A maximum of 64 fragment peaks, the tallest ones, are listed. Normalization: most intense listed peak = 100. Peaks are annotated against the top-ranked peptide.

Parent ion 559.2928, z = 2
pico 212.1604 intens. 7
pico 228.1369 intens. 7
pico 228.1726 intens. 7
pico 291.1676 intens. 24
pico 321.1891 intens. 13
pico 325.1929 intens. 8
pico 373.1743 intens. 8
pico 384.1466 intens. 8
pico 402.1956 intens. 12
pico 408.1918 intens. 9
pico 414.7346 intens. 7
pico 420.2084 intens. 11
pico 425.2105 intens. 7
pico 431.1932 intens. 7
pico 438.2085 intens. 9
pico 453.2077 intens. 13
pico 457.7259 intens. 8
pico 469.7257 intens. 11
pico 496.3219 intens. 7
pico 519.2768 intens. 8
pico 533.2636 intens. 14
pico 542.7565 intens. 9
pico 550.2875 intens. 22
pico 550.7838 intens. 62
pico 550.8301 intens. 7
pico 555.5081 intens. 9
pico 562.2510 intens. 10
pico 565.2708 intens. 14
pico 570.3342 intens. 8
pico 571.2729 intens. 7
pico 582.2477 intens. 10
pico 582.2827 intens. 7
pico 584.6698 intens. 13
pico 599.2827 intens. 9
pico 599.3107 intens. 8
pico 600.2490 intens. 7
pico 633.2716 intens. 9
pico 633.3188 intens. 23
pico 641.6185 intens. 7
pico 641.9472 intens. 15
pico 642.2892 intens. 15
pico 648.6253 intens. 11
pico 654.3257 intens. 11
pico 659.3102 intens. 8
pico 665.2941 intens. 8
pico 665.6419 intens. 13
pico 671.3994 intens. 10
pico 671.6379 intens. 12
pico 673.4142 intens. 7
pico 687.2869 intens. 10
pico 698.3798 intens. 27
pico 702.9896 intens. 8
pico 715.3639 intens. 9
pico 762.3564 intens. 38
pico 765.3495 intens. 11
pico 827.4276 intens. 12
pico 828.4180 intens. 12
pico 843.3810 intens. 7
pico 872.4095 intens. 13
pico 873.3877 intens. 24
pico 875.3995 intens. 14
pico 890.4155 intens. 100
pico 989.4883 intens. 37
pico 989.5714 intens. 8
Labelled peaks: 228.17 b2, 291.17 y3, 373.17 y7-NH3(2+), 402.20 y4-H2O, 420.21 y4, 457.73 b8(2+), 519.28 y5, 550.29 parent-H2O(2+), 550.78 parent-NH3(2+), 582.28 b5-NH3, 599.31 b5, 633.32 y6, 698.38 b6, 762.36 y7, 827.43 b7, 872.41 y8-H2O, 873.39 y8-NH3, 890.42 y8, 989.49 y9
Putative peptide: KVQENVESGK [confident]
Elemental formula: C46H80N14O18; Mass error: -5.8 ppm; From protein: Small ribosomal subunit protein uS19 (rpsS, A0A1G5J7A3); Precursor neutral mass: 1116.571 Da; Order taken from the database: G9-K10

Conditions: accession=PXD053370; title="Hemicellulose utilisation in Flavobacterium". The sample under study is from Flavobacterium sp. F52. Sample conditions: strain: DSM2064 (UW101); material: whole cells; medium: minimal A medium with glucose. The peptides result from digestion with trypsin. Instrument used: Orbitrap Fusion.